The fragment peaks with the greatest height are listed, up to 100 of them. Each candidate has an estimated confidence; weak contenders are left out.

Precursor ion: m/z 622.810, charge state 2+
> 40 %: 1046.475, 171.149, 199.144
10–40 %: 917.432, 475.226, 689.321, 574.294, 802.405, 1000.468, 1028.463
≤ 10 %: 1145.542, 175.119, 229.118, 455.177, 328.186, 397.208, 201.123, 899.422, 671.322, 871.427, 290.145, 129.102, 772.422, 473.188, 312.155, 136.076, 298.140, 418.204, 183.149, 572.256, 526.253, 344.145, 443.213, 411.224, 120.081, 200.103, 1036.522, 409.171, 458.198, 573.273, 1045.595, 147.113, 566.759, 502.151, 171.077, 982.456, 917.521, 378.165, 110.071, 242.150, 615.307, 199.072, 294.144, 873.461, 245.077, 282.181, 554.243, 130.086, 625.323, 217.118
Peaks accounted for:
ion	m/z
y1 +R	175.119
y2 +D	290.145
y3 +Q	418.204
y4 +G	475.226
y5 +V	574.294
y6 +D	689.321
y7 +L	802.405
y8 +S[+27.9949]	917.432
y9 +E	1046.475
y10 +V	1145.542
y10^2	573.273
b2 +VV	199.144
b3 +E	328.186
b4 +S[+27.9949]	443.213
b6 +LD	671.322
y4-NH3	458.198
y8-H2O	899.422
y9-H2O	1028.463
a2	171.149
int VE-CO	201.123
int VE	229.118
int ES[+27.9949]	245.077
int VES[+27.9949]	344.145
int ES[+27.9949]LD	473.188
Rank 1: VVES[+27.9949]LDVGQDR, probable, 90%
PTMs: formylation on S4
Formula: C51H85N15O21
Explained intensity: 84%
Bond coverage: 10 of 10
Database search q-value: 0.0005
Protein's organism: Homo sapiens
Precursor neutral mass: 1243.605 Da
Order not fixed by the main ion series: none

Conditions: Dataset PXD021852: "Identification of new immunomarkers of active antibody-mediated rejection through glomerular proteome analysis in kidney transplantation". Species: Homo sapiens. Recorded for this sample: material: laser-microdissected glomeruli from FFPE kidney allograft biopsy. Cleaved with trypsin. The spectra were recorded on Orbitrap Fusion Lumos.